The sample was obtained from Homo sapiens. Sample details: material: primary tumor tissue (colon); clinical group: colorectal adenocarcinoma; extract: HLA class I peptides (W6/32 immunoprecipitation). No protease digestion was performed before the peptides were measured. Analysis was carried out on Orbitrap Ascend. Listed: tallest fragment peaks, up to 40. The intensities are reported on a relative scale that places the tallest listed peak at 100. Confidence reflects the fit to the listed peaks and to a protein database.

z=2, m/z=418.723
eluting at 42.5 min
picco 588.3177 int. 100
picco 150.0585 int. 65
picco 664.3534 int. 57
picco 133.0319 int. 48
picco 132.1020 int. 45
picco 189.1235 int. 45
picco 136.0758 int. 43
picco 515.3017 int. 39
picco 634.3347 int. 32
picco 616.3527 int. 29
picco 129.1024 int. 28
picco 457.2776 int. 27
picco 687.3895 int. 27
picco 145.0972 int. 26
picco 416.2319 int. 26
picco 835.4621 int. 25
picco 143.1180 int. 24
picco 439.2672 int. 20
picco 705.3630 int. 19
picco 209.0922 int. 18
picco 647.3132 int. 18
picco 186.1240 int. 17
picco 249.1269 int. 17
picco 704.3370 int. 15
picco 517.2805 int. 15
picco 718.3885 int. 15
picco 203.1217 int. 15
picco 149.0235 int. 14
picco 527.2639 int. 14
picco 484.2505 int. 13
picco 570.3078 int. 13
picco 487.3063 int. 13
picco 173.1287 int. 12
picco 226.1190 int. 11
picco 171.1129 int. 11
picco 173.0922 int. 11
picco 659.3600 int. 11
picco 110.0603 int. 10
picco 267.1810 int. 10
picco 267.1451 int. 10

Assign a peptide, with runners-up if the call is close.
ATGKVMVM
Conf.: very strong

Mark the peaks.
150.06 (y1 +M), 249.13 (y2 +V), 664.35 (y6), 173.09 (b2 +AT), 457.28 (b5 +GKV), 588.32 (b6 +M), 687.39 (b7 +V), 439.27 (b5-H2O), 570.31 (b6-H2O), 145.10 (a2), 416.23 (internal GKVM)

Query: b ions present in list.
b2, b5, b6 and b7.

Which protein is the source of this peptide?
LIM domain kinase 2 (LIMK2, P53671), residues 352 to 359.